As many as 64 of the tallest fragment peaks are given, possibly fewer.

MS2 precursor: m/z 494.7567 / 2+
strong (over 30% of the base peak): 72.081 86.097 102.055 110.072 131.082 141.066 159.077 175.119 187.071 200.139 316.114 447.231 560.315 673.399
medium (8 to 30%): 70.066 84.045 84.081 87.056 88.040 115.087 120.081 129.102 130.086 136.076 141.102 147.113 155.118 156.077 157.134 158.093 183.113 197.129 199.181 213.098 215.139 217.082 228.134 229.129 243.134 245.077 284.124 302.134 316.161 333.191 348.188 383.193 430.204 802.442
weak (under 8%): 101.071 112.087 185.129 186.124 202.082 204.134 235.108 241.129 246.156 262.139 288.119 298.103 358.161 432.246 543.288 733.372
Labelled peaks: 84.045 is imm E-H2O, 86.097 is imm L/I, 87.056 is imm N, 88.040 is imm D, 102.055 is imm E, 112.087 is imm R-NH3, 158.093 is y1-NH3+, 159.077 is a2+, 175.119 is y1+, 187.071 is b2+, 200.139 is int(IN-CO), 202.082 is int(NS), 215.139 is int(EL-CO), 217.082 is int(DE-CO), 228.134 is int(IN), 229.129 is y2-NH3+, 243.134 is int(EL), 245.077 is int(DE), 246.156 is y2+, 288.119 is a3+, 298.103 is b3-H2O+, 316.114 is b3+, 316.161 is y3-NH3+, 333.191 is y3+, 358.161 is int(DEL), 430.204 is y4-NH3+, 447.231 is y4+, 543.288 is y5-NH3+, 560.315 is y5+, 673.399 is y6+, 802.442 is y7+
Top candidate: ADELINSAR - confident, 99%
PTMs: none
Elemental formula: C40H69N13O16
Theoretical neutral mass: 987.4985 Da
Error: +0.3 ppm
Intensity explained: 65%
Measured neutral mass: 987.499 Da
Stretches of unproven order: A1-D2

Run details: The sample originates from Staphylococcus aureus. Experimental condition: strain: SA191REV (sequence type 239); material: cells; medium: LB. The protein sample was treated with trypsin for digestion. These spectra were measured on Q Exactive HF.